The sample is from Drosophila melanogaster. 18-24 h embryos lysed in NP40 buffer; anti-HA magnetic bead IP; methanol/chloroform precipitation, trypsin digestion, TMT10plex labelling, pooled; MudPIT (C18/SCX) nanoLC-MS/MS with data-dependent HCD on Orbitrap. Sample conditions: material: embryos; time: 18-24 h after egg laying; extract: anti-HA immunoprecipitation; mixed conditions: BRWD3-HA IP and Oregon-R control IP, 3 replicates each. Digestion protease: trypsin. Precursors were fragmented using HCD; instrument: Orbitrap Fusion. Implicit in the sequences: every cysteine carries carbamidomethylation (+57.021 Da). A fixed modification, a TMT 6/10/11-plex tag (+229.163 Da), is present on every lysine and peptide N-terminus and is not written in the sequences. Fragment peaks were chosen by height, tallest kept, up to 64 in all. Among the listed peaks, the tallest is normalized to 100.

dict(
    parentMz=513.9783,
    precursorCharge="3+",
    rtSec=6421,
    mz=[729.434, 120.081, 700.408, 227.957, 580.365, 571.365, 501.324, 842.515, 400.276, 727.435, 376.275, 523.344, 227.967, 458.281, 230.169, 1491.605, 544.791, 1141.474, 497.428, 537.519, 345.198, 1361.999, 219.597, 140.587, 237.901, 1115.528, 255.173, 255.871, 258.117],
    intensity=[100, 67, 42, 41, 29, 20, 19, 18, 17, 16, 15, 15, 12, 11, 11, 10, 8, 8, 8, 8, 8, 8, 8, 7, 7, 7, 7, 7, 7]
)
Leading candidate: DILEIFGFK
Probability: 0.99
Lower-ranked matches: n/a
Mods: only the fixed ones
Molecular formula: C69[13C]8H120N12[15N]2O18
Theoretical neutral mass: 1538.9114 Da
Precursor error: +1.1 ppm
Intensity explained: 43%
Measured neutral mass: 1538.913 Da
Ion assignments:
- 376.275: y1
- 523.344: y2
- 580.365: y3
- 727.435: y4
- 345.198: b1
- 458.281: b2
- 571.365: b3
- 700.408: b4
- 120.081: imm(F)
- 230.169: whole tag